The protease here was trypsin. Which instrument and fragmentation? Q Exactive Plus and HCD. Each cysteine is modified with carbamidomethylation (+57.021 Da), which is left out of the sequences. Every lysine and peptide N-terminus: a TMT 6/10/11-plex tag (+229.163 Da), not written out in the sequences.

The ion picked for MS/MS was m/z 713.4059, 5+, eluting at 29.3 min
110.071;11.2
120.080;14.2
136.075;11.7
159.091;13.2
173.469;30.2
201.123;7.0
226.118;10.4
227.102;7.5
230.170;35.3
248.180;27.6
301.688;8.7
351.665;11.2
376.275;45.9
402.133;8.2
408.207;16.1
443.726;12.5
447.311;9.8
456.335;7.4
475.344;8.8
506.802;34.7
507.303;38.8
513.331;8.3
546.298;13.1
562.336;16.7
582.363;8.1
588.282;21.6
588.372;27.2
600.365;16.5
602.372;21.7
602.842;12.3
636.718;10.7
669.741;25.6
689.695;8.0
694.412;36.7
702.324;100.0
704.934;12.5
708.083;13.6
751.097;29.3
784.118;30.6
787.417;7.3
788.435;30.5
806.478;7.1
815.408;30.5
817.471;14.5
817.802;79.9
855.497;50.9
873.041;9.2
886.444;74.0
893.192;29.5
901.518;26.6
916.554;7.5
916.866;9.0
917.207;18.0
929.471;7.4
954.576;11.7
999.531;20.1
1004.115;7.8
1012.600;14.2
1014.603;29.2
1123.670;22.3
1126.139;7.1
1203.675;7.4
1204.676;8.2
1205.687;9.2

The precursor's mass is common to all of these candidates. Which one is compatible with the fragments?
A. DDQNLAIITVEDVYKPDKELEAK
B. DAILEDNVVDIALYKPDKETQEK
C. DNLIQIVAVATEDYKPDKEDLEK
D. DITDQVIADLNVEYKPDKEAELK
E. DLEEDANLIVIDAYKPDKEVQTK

Candidate A. Matching b and y ions: 23 for A, 2 for B, 1 for C, 7 for D and 1 for E.

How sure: 99%
Peak labels: 376.275 is y1, 447.311 is y2, 588.372 is y6²⁺, 694.412 is y8²⁺, 873.041 is y9²⁺, 582.363 is y9³⁺, 954.576 is y10²⁺, 636.718 is y10³⁺, 1004.115 is y11²⁺, 669.741 is y11³⁺, 708.083 is y12³⁺, 1126.139 is y13²⁺, 751.097 is y13³⁺, 784.118 is y14³⁺, 817.802 is y15³⁺, 855.497 is y16³⁺, 893.192 is y17³⁺, 916.866 is y18³⁺, 588.282 is b3, 702.324 is b4, 815.408 is b5, 886.444 is b6, 999.531 is b7, 787.417 is a5, 201.123 is int. TV, 136.075 is immonium Y, 230.170 is tag ion, 917.207 is y18³⁺+i